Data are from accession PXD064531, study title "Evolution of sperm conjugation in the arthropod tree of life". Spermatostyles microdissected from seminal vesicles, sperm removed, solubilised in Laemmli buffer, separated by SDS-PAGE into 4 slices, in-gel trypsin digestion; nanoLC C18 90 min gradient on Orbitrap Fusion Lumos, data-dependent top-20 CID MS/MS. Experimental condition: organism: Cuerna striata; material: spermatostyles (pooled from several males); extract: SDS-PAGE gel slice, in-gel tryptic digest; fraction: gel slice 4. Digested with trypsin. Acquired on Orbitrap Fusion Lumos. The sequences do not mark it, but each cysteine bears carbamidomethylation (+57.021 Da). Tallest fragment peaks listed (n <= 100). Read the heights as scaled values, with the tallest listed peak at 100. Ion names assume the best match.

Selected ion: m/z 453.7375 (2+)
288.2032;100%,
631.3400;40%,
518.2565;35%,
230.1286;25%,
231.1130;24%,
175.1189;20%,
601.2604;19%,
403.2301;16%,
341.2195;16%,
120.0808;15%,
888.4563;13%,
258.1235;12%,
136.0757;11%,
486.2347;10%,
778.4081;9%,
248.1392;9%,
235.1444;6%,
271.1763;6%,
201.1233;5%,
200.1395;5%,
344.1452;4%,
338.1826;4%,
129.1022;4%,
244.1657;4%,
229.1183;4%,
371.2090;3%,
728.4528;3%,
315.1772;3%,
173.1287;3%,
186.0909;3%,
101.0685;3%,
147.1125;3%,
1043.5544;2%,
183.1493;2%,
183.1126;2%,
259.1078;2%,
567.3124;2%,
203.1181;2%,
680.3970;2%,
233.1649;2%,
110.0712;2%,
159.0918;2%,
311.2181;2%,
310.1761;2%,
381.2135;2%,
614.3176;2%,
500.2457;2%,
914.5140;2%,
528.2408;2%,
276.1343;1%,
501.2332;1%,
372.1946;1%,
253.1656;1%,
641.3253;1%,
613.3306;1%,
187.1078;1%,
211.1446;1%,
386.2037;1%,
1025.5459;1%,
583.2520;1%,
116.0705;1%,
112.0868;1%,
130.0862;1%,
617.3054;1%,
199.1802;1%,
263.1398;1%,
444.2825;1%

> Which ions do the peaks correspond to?
m/z 175.1189: y_1
m/z 288.2032: y_2
m/z 403.2301: y_3
m/z 518.2565: y_4
m/z 631.3400: y_5
m/z 778.4081: y_6
m/z 276.1343: b_2
m/z 271.1763: y_2-NH3
m/z 386.2037: y_3-NH3
m/z 500.2457: y_4-H2O
m/z 501.2332: y_4-NH3
m/z 613.3306: y_5-H2O
m/z 614.3176: y_5-NH3
m/z 258.1235: b_2-H2O
m/z 259.1078: b_2-NH3
m/z 371.2090: b_3-H2O
m/z 372.1946: b_3-NH3
m/z 486.2347: b_4-H2O
m/z 601.2604: b_5-H2O
m/z 248.1392: a_2
m/z 201.1233: int(LD-CO)
m/z 229.1183: int(LD)
m/z 344.1452: int(LDD)
m/z 112.0868: imm(R-NH3)
m/z 120.0808: imm(F)

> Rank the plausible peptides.
QFLDDIR, probability 99%